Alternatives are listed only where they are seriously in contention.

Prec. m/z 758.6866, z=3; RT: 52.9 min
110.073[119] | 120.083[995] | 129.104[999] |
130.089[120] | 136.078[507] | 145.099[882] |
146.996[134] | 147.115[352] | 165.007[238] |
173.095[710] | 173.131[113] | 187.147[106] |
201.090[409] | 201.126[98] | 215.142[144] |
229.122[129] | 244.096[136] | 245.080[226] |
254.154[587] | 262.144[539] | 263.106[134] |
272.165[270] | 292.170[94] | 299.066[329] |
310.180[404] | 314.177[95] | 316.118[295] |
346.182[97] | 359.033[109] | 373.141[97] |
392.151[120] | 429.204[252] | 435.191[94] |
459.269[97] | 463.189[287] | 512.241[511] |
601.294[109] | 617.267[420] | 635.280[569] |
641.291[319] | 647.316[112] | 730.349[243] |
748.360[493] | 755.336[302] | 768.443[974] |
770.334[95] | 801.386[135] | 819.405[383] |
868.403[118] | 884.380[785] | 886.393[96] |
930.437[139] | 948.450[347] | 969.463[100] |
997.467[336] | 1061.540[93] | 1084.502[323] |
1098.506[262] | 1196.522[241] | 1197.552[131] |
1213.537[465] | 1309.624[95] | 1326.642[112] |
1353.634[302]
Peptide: TAFDEAIAELDTLNEESYKD - 99%
PTMs: none | Chemical formula: C98H148N22O40 | Theoretical neutral mass: 2273.0223 Da | Error: +6.9 ppm | Species: Homo sapiens | Precursor neutral mass: 2273.038 Da | Residues whose order the peaks leave open: T1-A2, F3-D4, E5-A6, S17-Y18, K19-D20
Ion assignments:
- imm(F), 120.083
- imm(Y), 136.078
- a2, 145.099
- b2, 173.095
- int. TL-CO, 187.147
- int. EA, 201.090
- int. LD-CO, 201.126
- int. TL, 215.142
- int. LD, 229.122
- int. NE, 244.096
- int. DE, 245.080
- y2, 262.144
- int. FD, 263.106
- a3, 292.170
- int. EAI, 314.177
- int. DEA, 316.118
- int. NEE, 373.141
- int. FDE, 392.151
- int. DEAI, 429.204
- b4, 435.191
- int. AFDE, 463.189
- y4, 512.241
- b6-H2O, 617.267
- b6, 635.280
- y5, 641.291
- b7-H2O, 730.349
- b7, 748.360
- y13-NH3(2+), 755.336
- y6, 770.334
- b8-H2O, 801.386
- b8, 819.405
- y7, 884.380
- b9-H2O, 930.437
- b9, 948.450
- y8, 997.467
- b10, 1061.540
- y9, 1098.506
- y10-NH3, 1196.522
- y10, 1213.537
- y11, 1326.642

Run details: Species sampled: Homo sapiens. Fragmentation was carried out by HCD.